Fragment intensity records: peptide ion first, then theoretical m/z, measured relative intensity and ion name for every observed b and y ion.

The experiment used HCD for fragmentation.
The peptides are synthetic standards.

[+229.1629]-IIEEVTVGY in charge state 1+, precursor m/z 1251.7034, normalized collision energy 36
343.254 53 b1
456.338 28 b2
585.381 55 b3
714.424 100 b4
813.492 36 b5
914.540 21 b6
1013.608 2 b7
1070.630 2 b8

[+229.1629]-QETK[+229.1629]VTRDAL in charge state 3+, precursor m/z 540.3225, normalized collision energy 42
132.102 17 y1
203.139 7 y2
318.166 1 y3
358.229 26 b1
473.292 100 b4(2+)
487.271 24 b2
516.324 4 y7(2+)
522.826 50 b5(2+)
566.848 17 y8(2+)
573.350 21 b6(2+)
575.315 11 y5
588.319 7 b3
631.369 27 y9(2+)
651.401 3 b7(2+)
674.383 23 y6
708.914 4 b8(2+)
1261.731 3 y9

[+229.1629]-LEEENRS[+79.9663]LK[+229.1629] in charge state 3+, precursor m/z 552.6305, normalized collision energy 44
343.254 41 b1
376.276 100 y1
472.297 58 b2
489.360 49 y2
500.767 21 b6(2+)
601.339 60 b3
730.382 35 b4
844.425 16 b5

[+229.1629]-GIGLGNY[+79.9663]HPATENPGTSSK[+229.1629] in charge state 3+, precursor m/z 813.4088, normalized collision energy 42
287.192 32 b1
376.276 42 y1
400.276 36 b2
403.234 7 y6(2+)
457.297 44 b3
463.308 39 y2
550.340 41 y3
561.271 32 b8(2+)
570.381 39 b4
609.797 8 b9(2+)
627.403 33 b5
645.316 10 b10(2+)
651.387 21 y4
708.409 30 y5
741.446 93 b6
760.361 1 b12(2+)
805.462 100 y6
817.382 2 b13(2+)
919.505 13 y7
984.475 42 b7
1048.547 6 y8
1076.517 1 y18(2+)
1121.534 15 b8
1149.595 7 y9
1220.632 4 y10
1317.685 6 y11

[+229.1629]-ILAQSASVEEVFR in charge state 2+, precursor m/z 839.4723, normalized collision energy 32
175.119 38 y1
322.187 6 y2
343.254 100 b1
421.256 25 y3
456.338 62 b2
527.375 44 b3
550.298 25 y4
655.434 31 b4
742.466 19 b5
813.503 19 b6
865.441 12 y7
900.535 19 b7
936.479 12 y8
999.604 12 b8
1023.511 31 y9
1128.646 19 b9
1151.569 25 y10
1222.606 50 y11
1257.689 19 b10
1335.690 69 y12
1356.757 12 b11
1503.826 6 b12

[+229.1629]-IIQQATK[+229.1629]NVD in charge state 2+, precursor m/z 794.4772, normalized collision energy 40
343.254 100 b1
456.338 47 b2
584.397 30 b3
621.403 7 b7(2+)
678.424 16 b8(2+)
704.414 18 y4
712.456 27 b4
727.958 4 b9(2+)
783.493 16 b5
805.462 17 y5
876.499 13 y6
884.540 10 b6
1004.557 9 y7
1132.616 4 y8
1245.700 4 y9

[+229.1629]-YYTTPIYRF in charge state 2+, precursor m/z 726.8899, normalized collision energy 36
166.086 5 y1
322.187 8 y2
393.234 46 b1
485.251 8 y3
556.297 26 b2
644.350 18 b8(2+)
657.345 33 b3
695.388 33 y5
758.392 100 b4
796.435 13 y6
897.483 26 y7
968.529 46 b6
1060.546 49 y8
1131.592 10 b7

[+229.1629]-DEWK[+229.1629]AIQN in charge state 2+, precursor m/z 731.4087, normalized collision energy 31
133.061 2 y1
261.119 7 y2
345.197 15 b1
474.240 18 b2
509.292 20 b4(2+)
544.811 41 b5(2+)
601.353 62 b6(2+)
660.319 8 b3
665.382 100 b7(2+)
802.498 9 y5
988.578 9 y6
1017.577 6 b4
1088.614 8 b5
1117.620 8 y7
1201.698 8 b6

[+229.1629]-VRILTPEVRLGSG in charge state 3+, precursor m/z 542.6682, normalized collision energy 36
163.071 19 y2
220.093 6 y3
243.174 46 b2(2+)
299.716 6 b3(2+)
329.239 9 b1
333.177 5 y4
356.258 10 b4(2+)
406.781 35 b5(2+)
407.725 49 y8(2+)
485.340 4 b2
489.278 5 y5
519.829 81 b7(2+)
569.363 21 b8(2+)
588.346 69 y6
717.389 21 y7
812.556 5 b5
814.442 100 y8
915.489 15 y9
1028.573 5 y10
1038.651 3 b7
1141.658 6 y11

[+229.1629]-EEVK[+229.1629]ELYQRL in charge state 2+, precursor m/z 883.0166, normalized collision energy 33
288.203 14 y2
359.213 30 b1
416.262 14 y3
488.255 39 b2
537.316 9 b5(2+)
579.325 30 y4
587.324 18 b3
589.858 6 y7(2+)
593.858 12 b6(2+)
639.393 33 y8(2+)
675.389 19 b7(2+)
692.409 53 y5
703.914 45 y9(2+)
739.419 22 b8(2+)
817.469 100 b9(2+)
821.452 14 y6
944.582 18 b4
1073.624 27 b5
1178.709 9 y7
1186.708 7 b6
1277.778 14 y8
1349.772 6 b7
1406.820 12 y9
1477.830 8 b8

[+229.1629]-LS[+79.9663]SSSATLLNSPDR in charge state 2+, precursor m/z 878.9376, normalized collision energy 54
175.119 100 y1
290.146 3 y2
343.254 36 b1
387.199 15 y3
474.231 4 y4